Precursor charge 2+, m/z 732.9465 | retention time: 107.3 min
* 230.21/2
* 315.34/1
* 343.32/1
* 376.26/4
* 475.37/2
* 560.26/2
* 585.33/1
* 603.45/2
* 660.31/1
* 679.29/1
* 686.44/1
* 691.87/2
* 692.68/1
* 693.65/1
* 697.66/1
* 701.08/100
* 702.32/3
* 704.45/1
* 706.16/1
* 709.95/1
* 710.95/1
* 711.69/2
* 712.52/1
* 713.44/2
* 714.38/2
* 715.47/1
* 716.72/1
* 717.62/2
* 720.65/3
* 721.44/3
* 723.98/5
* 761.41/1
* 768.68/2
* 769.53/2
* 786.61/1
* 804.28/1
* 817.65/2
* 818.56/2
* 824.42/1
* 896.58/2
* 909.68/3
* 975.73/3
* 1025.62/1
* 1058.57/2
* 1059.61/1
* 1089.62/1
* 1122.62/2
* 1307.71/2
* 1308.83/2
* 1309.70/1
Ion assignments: y1 +K[TMT6plex] (376.26), y5 (817.65), y7 +SA (975.73), precursor-H2O 2+ (723.98)
Best hit: [TMT6plex]-LM[Oxidation]SALTQVK[TMT6plex]
Confidence: strong, 90%
PTMs: a TMT 6/10/11-plex tag on the N-terminus, oxidation on M2 and a TMT 6/10/11-plex tag on K9; Formula: C59[13C]8H119N13[15N]2O18S; Monoisotopic mass: 1463.8787 Da; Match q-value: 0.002; Protein's organism: Homo sapiens; Measured neutral mass: 1463.878 Da

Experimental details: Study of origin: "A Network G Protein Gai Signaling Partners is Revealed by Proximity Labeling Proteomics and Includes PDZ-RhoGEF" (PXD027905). The sample material stems from Homo sapiens. Proteins were subjected to digestion with trypsin. Acquisition details: instrument Orbitrap Fusion, fragmentation CID. Fragments were measured at unit resolution, so match them within 0.5 m/z.